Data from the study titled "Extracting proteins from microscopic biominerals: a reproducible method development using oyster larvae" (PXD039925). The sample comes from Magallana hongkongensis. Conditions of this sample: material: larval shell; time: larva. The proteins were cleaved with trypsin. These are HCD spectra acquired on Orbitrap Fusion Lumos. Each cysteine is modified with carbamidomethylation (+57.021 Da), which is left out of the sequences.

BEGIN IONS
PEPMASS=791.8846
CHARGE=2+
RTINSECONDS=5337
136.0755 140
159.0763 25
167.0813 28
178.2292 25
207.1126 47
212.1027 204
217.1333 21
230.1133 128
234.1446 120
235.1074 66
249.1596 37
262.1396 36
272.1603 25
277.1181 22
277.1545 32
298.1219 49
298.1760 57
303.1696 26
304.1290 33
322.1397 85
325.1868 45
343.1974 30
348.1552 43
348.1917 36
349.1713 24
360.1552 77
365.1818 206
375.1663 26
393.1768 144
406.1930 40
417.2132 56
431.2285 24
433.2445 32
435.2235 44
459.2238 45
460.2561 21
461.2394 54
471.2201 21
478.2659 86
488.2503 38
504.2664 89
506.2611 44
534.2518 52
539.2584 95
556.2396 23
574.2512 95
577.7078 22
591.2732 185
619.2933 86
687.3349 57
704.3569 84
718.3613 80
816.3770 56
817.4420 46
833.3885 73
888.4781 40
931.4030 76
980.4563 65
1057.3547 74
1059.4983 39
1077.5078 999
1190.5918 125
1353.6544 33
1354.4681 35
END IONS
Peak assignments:
ion	m/z
y(9)+	1077.5078
a(4)+	365.1818
b(3)-H2O+	212.1027
b(4)+	393.1768
immonium Y	136.0755
b(3)+	230.1133
y(10)+	1190.5918
y(9)++	539.2584
PFDVD internal	574.2512
y(4)+	504.2664
a(5)+	478.2659
y(5)+	619.2933
SAY internal	322.1397
y(6)+	718.3613
PFD internal	360.1552
y(7)+	833.3885
AY internal	235.1074
y(8)+	980.4563
PFDVDL internal	687.3349
AY-CO internal	207.1126
PFDV internal	459.2238
SAYL internal	435.2235
b(5)+	506.2611
y(9)-H2O+	1059.4983
b(5)-H2O+	488.2503
YL-CO internal	249.1596
AYL internal	348.1917
y(2)+	262.1396
SAY-H2O internal	304.1290
y(11)+	1353.6544
YL internal	277.1545
b(4)-H2O+	375.1663
b(2)+	159.0763
Proposed peptide: ASAYLPFDVDLEDK
Probability correct: 0.99
Close rivals: -
Matched intensity: 70% | Bonds covered: 10 of 13 | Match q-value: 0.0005 | Observed mass: 1581.755 Da | Order not shown by the fragments: A1-S2, L11-E12, D13-K14